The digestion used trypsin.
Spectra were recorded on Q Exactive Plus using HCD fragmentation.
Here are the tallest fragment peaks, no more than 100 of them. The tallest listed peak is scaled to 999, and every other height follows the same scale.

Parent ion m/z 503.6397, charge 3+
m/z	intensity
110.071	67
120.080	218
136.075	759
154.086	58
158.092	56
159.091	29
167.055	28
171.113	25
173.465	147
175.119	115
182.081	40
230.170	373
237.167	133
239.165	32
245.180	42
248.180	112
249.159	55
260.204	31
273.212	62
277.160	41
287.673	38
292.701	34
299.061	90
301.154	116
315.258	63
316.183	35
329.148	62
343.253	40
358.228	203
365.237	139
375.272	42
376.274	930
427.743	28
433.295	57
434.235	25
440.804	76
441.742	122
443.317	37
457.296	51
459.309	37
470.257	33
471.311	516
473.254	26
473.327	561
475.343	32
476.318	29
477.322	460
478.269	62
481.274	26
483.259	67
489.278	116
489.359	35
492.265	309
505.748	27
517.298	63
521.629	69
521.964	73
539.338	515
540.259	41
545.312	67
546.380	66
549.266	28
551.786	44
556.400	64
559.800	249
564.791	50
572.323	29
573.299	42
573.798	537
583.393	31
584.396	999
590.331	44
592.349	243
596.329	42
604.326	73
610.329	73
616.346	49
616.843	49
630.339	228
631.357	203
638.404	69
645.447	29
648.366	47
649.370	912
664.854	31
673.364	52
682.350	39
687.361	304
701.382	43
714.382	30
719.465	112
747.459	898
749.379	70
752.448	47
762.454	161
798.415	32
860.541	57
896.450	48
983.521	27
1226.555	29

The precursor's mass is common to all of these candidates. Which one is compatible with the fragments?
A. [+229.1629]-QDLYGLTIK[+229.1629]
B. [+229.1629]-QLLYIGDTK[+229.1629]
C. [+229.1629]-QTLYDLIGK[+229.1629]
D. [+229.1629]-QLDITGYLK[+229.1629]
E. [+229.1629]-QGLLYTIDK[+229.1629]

The answer is B. Totals of matched b and y ions: 5 for A, 11 for B, 4 for C, 5 for D and 2 for E.

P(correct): 0.99
Peak annotations: {"imm. Y": 136.075, "int IG": 171.113, "whole tag": 230.170, "y2^2+": 239.165, "y3-H2O^2+": 287.673, "y4-H2O^2+": 316.183, "b1": 358.228, "y1": 376.274, "a2": 443.317, "y2-H2O": 459.309, "b2": 471.311, "y2": 477.322, "a3": 556.400, "b3": 584.396, "y3": 592.349, "y4-H2O": 631.357, "y4": 649.370, "a4": 719.465, "b4": 747.459, "y5": 762.454, "b5": 860.541}